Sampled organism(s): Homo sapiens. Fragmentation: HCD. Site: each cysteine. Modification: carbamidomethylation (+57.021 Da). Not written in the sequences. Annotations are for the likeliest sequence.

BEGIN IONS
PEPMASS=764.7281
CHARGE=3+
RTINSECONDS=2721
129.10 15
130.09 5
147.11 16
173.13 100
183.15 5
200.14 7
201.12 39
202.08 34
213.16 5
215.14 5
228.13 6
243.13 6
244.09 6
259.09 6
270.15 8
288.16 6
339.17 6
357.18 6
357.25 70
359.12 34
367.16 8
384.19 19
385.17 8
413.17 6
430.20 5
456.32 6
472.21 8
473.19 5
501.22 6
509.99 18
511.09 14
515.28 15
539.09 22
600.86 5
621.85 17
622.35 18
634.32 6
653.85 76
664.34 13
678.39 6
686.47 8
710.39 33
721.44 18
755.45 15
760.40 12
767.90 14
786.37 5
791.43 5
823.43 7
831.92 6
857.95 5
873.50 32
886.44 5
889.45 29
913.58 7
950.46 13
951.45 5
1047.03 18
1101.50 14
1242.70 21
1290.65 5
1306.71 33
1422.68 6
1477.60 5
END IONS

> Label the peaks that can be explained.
{"173.13": "a2", "653.85": "y11++", "357.25": "y3", "201.12": "b2", "359.12": "int DQD", "202.08": "int SN", "1306.71": "y11", "710.39": "y12++", "889.45": "y15++", "1242.70": "y11-CH4SO", "384.19": "b4-H2O", "721.44": "y6", "622.35": "y11-CH4SO++ 13C", "621.85": "y11-CH4SO++", "147.11": "y1", "129.10": "y1-H2O", "515.28": "b5", "767.90": "y13++", "270.15": "b3-H2O", "472.21": "int LDQD", "385.17": "b4-NH3", "200.14": "int NL-CO", "456.32": "y4", "228.13": "int NL", "357.18": "int LDQ", "678.39": "y12-CH4SO++", "244.09": "int DQ", "288.16": "b3", "473.19": "int PNNM(ox)", "130.09": "y1-NH3"}

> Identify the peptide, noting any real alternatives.
SLSNLDQDLPNNM(ox)IHQVPIK [99%]

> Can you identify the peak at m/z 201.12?
Identity of m/z 201.12: b2 - the first 2 residues (SL), charge 1+.

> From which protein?
UDP-glucose:glycoprotein glucosyltransferase 1 (UGGT1, Q9NYU2), residues 1447 to 1466.